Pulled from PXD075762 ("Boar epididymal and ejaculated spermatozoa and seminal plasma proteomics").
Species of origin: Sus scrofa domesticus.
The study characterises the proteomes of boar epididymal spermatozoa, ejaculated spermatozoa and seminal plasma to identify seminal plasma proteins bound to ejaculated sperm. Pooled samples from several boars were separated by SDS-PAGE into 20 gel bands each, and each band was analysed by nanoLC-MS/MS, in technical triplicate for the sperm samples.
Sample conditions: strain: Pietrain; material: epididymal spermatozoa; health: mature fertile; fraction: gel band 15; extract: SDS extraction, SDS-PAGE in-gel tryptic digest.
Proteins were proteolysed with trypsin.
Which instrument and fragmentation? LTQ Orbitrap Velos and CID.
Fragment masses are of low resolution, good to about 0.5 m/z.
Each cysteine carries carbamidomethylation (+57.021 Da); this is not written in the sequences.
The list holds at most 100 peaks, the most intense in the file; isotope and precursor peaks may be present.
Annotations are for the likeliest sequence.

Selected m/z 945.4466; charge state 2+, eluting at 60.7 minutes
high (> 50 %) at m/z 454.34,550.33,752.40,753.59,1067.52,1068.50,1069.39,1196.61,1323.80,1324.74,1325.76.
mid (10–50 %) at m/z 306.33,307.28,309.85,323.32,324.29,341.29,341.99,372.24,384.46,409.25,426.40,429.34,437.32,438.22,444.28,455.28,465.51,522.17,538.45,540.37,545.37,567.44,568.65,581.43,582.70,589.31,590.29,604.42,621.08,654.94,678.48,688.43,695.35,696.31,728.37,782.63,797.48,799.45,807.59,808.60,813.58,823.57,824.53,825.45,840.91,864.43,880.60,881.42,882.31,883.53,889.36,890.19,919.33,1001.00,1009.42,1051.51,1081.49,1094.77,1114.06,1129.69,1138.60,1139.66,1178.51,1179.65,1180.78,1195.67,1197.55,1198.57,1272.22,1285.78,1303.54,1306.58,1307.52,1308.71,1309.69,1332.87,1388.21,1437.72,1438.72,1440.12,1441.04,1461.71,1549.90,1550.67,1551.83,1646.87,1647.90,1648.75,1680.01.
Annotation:
372.24,y3 +QPK
429.34,y4 +G
589.31,y5 +C
752.40,y6 +Y
881.42,y7 +E
1067.52,y8 +W
1195.67,y9 +Q
1323.80,y10 +Q
1549.90,y12 +LL
341.29,b3 +NPE
454.34,b4 +L
567.44,b5 +L
695.35,b6 +Q
823.57,b7 +Q
1138.60,b9 +WE
1461.71,b11 +YC
1646.87,b13 +GQ
864.43,y7-17
437.32,b4-17
550.33,b5-17
678.48,b6-17
426.40,a4
455.28,b4 13C
590.29,y5 13C
1139.66,b9 13C
Sequence: NPELLQQWEYCGQPK (prob. 99%)
Modifications: only the fixed ones
Elemental formula: C84H124N22O26S
Calculated mass: 1888.8778 Da
Explained intensity: 31%
Backbone bonds with an ion: 11 of 14
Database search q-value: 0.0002
Neutral mass: 1888.879 Da
Order not shown by the fragments: N1-E3, P14-K15